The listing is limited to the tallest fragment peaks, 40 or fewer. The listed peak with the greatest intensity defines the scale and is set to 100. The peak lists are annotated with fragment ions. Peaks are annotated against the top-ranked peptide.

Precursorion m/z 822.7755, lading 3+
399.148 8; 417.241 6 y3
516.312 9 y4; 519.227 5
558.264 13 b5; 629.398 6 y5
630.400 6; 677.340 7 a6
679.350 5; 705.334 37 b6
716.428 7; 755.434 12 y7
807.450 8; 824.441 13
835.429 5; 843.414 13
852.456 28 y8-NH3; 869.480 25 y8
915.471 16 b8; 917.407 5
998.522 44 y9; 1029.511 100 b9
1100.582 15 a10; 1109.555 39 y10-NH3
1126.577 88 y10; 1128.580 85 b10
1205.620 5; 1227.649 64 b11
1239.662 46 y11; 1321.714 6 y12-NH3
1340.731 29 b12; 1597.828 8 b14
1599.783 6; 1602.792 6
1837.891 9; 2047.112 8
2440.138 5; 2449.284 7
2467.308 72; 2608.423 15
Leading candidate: SVYAHFPINVVIQENGS(-18.01)LVEIR
Conf.: 65%
Close rivals: anything else, 35%
Measured neutral mass: 2465.305 Da

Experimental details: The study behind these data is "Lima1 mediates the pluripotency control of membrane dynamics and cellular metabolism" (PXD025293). Source organism: Mus musculus. The digest was prepared with trypsin. Data were collected on timsTOF Pro. Peaks come from MaxQuant's processed lists, in which most multiply charged fragments are given as 1+.